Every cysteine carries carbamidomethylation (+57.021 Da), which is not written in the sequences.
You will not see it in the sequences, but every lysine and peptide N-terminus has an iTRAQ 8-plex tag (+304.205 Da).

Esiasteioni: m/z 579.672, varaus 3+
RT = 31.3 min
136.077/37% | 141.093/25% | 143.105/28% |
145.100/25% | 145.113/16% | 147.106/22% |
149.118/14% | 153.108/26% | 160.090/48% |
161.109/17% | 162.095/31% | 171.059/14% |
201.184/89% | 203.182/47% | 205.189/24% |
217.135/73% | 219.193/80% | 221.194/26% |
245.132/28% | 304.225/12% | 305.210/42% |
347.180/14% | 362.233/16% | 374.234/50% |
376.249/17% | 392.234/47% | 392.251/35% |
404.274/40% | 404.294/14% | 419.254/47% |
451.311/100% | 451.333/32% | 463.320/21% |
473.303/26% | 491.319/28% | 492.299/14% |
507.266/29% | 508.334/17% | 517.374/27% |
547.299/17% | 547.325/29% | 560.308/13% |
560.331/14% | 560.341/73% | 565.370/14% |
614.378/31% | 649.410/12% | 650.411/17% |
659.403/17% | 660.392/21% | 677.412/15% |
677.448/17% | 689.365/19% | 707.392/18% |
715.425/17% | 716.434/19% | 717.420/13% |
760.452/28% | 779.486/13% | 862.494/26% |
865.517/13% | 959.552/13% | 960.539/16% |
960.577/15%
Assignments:
m/z 451.311: y1
m/z 614.378: y2
m/z 715.425: y3
m/z 862.494: y4
m/z 959.552: y5
m/z 392.251: b1
m/z 491.319: b2
m/z 677.412: b4
m/z 473.303: b2-H2O
m/z 560.331: b3-H2O
m/z 659.403: b4-H2O
m/z 760.452: b5-H2O
m/z 463.320: a2
m/z 136.077: imm. Y
m/z 305.210: intact tag
Peptide candidates:
1. SVSVTPFTYK	0.99
Modified residues: only the fixed ones
Molecular formula: C67[13C]14H129N17[15N]2O22
Calculated monoisotopic mass: 1735.9970 Da
Matched intensity: 25%
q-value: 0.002
From protein: Nuclear pore complex protein Nup153 (Nup153, E9Q3G8)
Location: 1046-1055

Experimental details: The sample originates from Mus musculus. Experimental condition: material: cultured fibroblast cells; time: 24 h treatment; medium: DMEM with 10% fetal bovine serum; mixed in run: normal NIH-3T3 and Ras-transformed NIH-3T3 cells treated with vehicle (DMSO), geldanamycin, PU-H71 or pochoxime A. The protease used was trypsin. Measurements were performed with TripleTOF 5600 as the instrument.